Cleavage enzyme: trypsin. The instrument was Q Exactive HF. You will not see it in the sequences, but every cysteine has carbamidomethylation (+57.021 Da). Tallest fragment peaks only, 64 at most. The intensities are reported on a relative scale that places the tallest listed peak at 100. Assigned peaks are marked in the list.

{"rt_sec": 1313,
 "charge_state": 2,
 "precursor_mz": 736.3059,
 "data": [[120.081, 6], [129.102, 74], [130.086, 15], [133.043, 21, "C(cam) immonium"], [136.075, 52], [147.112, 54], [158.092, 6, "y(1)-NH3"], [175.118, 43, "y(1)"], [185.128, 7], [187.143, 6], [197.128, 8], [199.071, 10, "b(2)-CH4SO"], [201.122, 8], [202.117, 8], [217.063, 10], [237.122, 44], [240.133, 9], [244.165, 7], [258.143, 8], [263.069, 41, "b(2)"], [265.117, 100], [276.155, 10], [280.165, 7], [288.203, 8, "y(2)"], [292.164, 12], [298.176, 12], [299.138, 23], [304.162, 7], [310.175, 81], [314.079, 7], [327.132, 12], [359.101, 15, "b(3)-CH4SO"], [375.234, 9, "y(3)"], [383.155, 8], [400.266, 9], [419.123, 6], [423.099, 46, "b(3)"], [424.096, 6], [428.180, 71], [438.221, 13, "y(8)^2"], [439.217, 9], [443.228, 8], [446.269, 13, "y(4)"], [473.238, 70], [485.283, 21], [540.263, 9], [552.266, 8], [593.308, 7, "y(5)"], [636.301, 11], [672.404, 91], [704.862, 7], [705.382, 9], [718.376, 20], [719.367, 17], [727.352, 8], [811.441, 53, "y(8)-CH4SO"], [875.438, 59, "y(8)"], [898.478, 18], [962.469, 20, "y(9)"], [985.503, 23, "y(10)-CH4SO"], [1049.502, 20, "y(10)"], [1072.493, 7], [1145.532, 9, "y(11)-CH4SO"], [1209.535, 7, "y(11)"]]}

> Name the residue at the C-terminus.
Arginine, symbol R.

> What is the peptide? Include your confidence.
M[+15.9949]DCSSPNAM[+15.9949]ASLR
Confidence in the match: very high, 99%

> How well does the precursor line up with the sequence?
Theory gives m/z 736.3023; the error is then +4.8 ppm.